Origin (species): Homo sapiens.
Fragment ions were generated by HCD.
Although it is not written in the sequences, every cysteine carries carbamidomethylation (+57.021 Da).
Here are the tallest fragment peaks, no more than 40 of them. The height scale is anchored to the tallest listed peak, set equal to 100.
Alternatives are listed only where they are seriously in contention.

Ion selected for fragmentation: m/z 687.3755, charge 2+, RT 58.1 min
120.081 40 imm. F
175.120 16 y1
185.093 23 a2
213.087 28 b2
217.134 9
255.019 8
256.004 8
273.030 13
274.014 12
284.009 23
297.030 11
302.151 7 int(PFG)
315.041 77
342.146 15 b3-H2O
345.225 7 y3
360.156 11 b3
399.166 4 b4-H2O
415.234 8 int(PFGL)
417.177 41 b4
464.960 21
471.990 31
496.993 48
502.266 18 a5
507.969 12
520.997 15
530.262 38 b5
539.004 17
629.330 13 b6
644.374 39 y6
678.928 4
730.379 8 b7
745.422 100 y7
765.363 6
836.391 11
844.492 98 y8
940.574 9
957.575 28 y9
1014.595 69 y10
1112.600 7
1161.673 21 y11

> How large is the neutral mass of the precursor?
The neutral mass is 1372.736 Da, from (m/z − 1.00728) × 2.

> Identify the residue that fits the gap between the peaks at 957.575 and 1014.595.
Gap of 57.020 observed, consistent with residue mass 57.021 for glycine (G).

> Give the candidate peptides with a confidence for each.
DPFGLVTGLEAVR
Confidence in the match: 0.99
Runners-up: none

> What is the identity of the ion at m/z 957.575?
Peak at m/z 957.575, assigned y9: the last 9 residues (LVTGLEAVR), charge 1+.